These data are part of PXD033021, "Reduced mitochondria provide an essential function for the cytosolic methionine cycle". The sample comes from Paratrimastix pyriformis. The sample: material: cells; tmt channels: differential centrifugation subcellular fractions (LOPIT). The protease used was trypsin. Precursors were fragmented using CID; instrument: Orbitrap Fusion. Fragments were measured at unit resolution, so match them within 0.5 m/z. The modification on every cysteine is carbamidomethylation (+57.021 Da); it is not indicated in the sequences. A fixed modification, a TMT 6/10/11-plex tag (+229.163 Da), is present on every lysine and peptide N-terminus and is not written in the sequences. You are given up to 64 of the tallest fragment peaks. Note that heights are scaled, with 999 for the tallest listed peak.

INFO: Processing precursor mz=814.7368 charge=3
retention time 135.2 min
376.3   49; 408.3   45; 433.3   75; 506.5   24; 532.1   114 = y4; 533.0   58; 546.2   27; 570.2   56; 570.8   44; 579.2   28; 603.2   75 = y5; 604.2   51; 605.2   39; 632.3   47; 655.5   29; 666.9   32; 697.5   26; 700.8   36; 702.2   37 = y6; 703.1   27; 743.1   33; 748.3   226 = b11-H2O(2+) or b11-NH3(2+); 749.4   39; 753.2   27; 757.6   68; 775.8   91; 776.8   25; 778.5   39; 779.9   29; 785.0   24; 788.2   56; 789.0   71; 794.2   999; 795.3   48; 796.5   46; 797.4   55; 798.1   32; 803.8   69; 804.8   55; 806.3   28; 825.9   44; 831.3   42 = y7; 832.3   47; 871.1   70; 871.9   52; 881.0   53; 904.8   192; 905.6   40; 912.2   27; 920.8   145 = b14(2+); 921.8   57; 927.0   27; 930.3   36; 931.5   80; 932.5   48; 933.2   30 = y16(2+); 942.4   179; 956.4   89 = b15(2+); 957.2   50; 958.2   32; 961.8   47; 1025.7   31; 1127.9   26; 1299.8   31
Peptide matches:
1. YGQEFGNLCTIVEVADQNR, probability 0.90
Molecular formula: C102[13C]4H165N28[15N]O35S
Precursor mass error: +1.5 ppm
Cleavages seen: 5 of 18
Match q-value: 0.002
Protein: 60 ribosomal protein L14 (PAPYR_418, A0ABQ8UZG2)
Location: 17-35
Precursor neutral mass: 2441.189 Da
Cleavage: one end was not made by the enzyme